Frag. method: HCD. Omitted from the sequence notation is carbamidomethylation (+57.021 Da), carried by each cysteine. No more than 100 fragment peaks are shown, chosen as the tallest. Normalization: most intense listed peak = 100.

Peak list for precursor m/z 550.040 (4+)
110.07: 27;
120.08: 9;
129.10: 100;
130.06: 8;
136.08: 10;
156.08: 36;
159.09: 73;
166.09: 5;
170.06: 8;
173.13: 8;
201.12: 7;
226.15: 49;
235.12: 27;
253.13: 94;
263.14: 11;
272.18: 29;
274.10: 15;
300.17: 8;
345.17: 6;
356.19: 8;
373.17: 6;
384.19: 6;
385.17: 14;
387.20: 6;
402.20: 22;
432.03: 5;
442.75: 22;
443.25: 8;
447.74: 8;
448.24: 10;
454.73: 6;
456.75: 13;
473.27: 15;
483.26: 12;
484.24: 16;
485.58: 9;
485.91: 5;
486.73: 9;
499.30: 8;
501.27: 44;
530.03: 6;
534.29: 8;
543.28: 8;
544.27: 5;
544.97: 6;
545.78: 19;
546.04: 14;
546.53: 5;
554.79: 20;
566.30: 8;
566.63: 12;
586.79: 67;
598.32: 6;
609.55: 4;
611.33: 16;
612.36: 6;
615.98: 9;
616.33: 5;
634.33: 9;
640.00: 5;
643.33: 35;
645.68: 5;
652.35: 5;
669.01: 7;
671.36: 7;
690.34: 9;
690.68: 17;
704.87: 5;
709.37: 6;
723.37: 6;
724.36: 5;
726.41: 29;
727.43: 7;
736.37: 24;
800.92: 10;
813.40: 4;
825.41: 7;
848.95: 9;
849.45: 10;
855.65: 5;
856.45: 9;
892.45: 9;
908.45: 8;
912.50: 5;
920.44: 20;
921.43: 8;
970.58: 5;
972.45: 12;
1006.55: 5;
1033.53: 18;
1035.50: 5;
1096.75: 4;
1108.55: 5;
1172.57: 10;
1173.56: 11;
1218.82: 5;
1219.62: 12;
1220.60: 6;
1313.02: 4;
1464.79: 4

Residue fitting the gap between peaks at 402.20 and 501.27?
The gap equals 99.07 and corresponds to valine (V), which has a residue mass of 99.07.

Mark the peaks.
253.13 (y2) | 159.09 (immonium W) | 586.79 (y10++) | 226.15 (int(PK)) | 501.27 (b5) | 156.08 (y1) | 643.33 (y11++) | 726.41 (b7) | 272.18 (int(WI-CO)) | 235.12 (y2-H2O) | 110.07 (immonium H) | 736.37 (y12++) | 402.20 (b4) | 554.79 (y10-CH4SO++) | 545.78 (p-NH3++++) | 690.68 (y18+++ isotope) | 611.33 (y11-CH4SO++) | 484.24 (b5-NH3) | 473.27 (a5) | 274.10 (int(GTD)) | 385.17 (b4-NH3) | 546.04 (p-NH3++++ isotope) | 456.75 (b8++) | 483.26 (b5-H2O) | 566.63 (y14+++ isotope) | 972.45 (y8) | 1172.57 (y10) | 849.45 (y14++ isotope) | 448.24 (b8-NH3++) | 615.98 (b16+++) | 486.73 (y8++) | 634.33 (y11-H2O++) | 690.34 (y18+++) | 848.95 (y14++) | 447.74 (b8-H2O++) | 173.13 (int(IS-CO)) | 300.17 (int(WI)) | 566.30 (y14+++) | 543.28 (y9++) | 201.12 (int(IS)) | 825.41 (y7) | 598.32 (b6) | 373.17 (int(GTDV)) | 384.19 (b4-H2O) | 454.73 (y8-CH4SO++) | 387.20 (int(WIS)) | 912.50 (b8)

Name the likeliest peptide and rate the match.
KGTDVPKWISIM[+15.9949]TERSVPH, 0.99